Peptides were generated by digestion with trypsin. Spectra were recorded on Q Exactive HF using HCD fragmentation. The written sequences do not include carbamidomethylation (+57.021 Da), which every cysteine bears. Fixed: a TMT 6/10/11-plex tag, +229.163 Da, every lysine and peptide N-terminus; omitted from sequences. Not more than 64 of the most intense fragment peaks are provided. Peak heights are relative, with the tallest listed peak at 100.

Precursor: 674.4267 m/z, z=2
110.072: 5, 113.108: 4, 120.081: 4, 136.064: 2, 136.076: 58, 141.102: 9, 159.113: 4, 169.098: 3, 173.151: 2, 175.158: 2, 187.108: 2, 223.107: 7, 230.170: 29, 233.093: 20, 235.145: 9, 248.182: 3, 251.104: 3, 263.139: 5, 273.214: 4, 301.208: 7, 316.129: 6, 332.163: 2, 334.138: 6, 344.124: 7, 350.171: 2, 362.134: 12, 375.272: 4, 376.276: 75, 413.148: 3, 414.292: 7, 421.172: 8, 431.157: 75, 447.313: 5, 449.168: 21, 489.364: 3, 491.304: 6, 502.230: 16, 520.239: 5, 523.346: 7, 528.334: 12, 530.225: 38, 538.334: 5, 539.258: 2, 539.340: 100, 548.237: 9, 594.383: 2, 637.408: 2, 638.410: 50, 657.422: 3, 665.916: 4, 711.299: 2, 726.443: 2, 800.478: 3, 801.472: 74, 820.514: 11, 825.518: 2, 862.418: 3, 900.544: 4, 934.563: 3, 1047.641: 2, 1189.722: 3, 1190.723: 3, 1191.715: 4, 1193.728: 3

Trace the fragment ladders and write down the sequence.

The precursor at m/z 674.4267, charge 2+, has a neutral mass of 1346.839 Da.

From the C-terminus, the y series, with water plus one proton (19.018) as its origin:
y1 376.276: +357.258 = K(+229.16)
y2 523.346: +147.070 = F
y? 820.514: +297.168 = residues not identified by this step
y? 934.563: +114.049 = N
y? 1047.641: +113.078 = L/I
Step from the last y ion to MH+: 300.21 = A with the terminal +229.16

Reading the b ions from the N-terminus, with a proton (1.007) as the start:
b1 301.208: +300.201 = A with the terminal +229.16
b2 414.292: +113.084 = L/I
b3 528.334: +114.042 = N
b5 726.443: +198.109 = a mass that would fit P + T
Last b ion to MH+ minus water: 603.39 = residues not identified by this step

Given the precursor mass, the b ion at 726.443 and the y ion at 523.346 break bonds that are 99.06 apart: V

Reading, N- to C-terminus: ALN(198.109 Da)VFK (unresolved stretches are given as masses). Leu and Ile weigh the same, so both are written L.

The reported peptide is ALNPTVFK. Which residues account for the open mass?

198.109 = PT (calculated 198.100)
Whole peptide: calculated 1346.833 Da, measured 1346.839.

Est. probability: 99%
Annotation: 376.276 -> y1, 230.170 -> intact tag, 528.334 -> b3, 820.514 -> y5, 301.208 -> b1, 414.292 -> b2, 523.346 -> y2, 120.081 -> imm F, 665.916 -> p-NH3²⁺, 273.214 -> a1, 934.563 -> y6, 726.443 -> b5, 1047.641 -> y7